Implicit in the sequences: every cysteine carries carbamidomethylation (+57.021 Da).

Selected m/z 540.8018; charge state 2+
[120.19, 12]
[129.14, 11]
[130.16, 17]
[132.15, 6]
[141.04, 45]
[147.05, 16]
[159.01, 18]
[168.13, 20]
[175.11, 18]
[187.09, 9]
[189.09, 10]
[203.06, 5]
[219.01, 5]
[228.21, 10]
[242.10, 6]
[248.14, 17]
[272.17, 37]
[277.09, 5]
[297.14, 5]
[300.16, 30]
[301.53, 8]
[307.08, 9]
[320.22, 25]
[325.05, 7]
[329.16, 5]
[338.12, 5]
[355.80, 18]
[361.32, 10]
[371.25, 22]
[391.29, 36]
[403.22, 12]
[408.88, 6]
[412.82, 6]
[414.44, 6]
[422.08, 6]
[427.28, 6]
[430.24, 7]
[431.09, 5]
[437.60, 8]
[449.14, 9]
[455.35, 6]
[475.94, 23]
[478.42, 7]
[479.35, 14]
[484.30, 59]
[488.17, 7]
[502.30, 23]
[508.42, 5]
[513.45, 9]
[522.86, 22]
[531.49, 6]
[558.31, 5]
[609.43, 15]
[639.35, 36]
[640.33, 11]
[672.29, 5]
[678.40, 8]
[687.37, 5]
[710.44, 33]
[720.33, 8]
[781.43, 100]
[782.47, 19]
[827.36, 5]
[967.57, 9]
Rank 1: IWAAHVVER [confident, 99%]
Elemental formula: C50H77N15O12; Calculated mass: 1079.5876 Da; Error: +1.3 ppm; Cleavages seen: 7 of 8; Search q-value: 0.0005; Protein: 3-isopropylmalate dehydratase large subunit (leuC, A0A7Y7QTC1); Protein positions: 12-20; Neutral mass: 1079.589 Da
Matched peaks:
ion	m/z
Imm-W	159.01
y1	175.11
a2	272.17
b2	300.16
y5++	320.22
y6++	355.80
b3	371.25
y7++	391.29
y3	403.22
y8++	484.30
y4	502.30
y5	639.35
y5 isotope	640.33
b6	678.40
y6	710.44
y7	781.43
y7 isotope	782.47
y8	967.57

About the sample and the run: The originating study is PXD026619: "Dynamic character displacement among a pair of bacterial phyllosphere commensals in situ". Species in the dataset: Rhizobium sp. Leaf68 and Sphingomonas sp. Leaf257. The peptides result from digestion with trypsin. Acquired on Orbitrap Fusion with HCD. Low-resolution MS/MS; allow 0.5 m/z on fragment masses.